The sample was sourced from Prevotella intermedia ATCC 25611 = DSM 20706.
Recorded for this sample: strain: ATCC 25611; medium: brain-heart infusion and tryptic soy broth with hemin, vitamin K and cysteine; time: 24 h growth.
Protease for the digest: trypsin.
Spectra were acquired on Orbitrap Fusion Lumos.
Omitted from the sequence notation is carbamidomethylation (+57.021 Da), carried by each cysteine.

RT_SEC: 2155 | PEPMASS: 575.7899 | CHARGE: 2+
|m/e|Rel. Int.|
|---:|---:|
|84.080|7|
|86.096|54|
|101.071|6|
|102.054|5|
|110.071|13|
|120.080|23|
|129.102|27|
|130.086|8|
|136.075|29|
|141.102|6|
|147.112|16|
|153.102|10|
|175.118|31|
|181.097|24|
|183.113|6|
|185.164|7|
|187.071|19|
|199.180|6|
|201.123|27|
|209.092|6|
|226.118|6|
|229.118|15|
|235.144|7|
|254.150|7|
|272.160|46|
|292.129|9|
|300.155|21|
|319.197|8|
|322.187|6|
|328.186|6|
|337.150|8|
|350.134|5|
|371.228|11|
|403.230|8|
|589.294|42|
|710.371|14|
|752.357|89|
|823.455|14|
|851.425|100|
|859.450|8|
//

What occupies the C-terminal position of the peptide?
Arginine, symbol R.

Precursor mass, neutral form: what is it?
1149.565 Da, calculated as (m/z − 1.00728) × 2.

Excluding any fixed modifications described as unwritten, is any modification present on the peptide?
No, there is none to report.

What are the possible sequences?
ADIVYGEIDR, very high

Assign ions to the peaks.
86.096 Imm-L/I | 102.054 Imm-E | 136.075 Imm-Y | 175.118 y1 | 187.071 b2 | 201.123 int(DI-28) | 229.118 int(DI) | 272.160 a3 | 300.155 b3 | 328.186 int(DIV) | 350.134 int(YGE) | 403.230 y3 | 589.294 y5 | 752.357 y6 | 851.425 y7

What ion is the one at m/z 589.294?
What appears at m/z 589.294 is y5, namely the last 5 residues (GEIDR), charge 1+.